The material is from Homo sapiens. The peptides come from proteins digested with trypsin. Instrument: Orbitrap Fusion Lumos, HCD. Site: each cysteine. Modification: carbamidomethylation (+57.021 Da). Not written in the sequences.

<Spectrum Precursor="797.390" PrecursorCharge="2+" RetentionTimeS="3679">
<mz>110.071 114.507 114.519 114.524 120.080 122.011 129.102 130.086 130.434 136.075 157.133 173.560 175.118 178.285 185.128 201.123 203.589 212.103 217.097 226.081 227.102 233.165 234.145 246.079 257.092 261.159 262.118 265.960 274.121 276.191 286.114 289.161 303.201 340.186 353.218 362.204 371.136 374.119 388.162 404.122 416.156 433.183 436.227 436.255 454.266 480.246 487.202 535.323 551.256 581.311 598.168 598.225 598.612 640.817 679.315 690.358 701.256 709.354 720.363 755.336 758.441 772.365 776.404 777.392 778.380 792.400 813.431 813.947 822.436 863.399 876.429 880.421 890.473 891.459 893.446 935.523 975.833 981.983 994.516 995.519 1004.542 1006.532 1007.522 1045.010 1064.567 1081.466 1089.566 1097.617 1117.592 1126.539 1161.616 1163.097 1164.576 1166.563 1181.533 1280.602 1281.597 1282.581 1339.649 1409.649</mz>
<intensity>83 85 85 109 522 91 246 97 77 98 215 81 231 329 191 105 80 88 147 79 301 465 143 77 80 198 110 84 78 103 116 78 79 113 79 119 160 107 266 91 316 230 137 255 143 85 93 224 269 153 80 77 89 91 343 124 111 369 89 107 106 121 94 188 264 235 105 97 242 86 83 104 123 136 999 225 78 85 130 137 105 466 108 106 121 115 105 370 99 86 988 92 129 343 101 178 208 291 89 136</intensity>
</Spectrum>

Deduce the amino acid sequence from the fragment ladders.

Precursor (2+) at m/z 797.390: neutral mass 1592.765 Da.

The y-ion series, read from the C-terminus, with a start of 19.018 (water plus a proton):
y1 175.118: +156.100 = R
y2 289.161: +114.043 = N
y3 436.227: +147.066 = F
y4 551.256: +115.029 = D
y5 679.315: +128.059 = Q
y6 792.400: +113.085 = L/I
y7 893.446: +101.046 = T
y8 1006.532: +113.086 = L/I
y9 1166.563: +160.031 = C(+57.02)
y10 1280.602: +114.039 = N
y11 1409.649: +129.047 = E
What is left from the last y ion to MH+: 184.12 = a gap (could be A + L/I, in either order)

Partial sequence: [gap 184.12]ENCLTLQDFNR. L = Leu or Ile.

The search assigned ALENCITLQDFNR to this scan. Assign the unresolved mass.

AL weighs 184.121, for the gap of 184.12.
The whole peptide comes to 1592.762 Da, against 1592.765 measured.

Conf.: 0.99
What each peak is: {"y1": 175.118, "y2": 289.161, "y3": 436.227, "y4": 551.256, "y5": 679.315, "y6": 792.400, "y7": 893.446, "y8": 1006.532, "y9": 1166.563, "y10": 1280.602, "y11": 1409.649, "b2": 185.128, "y7-NH3": 876.429, "a2": 157.133, "NCI internal": 388.162, "ENC internal": 404.122, "F immonium": 120.080, "y10 13C": 1281.597}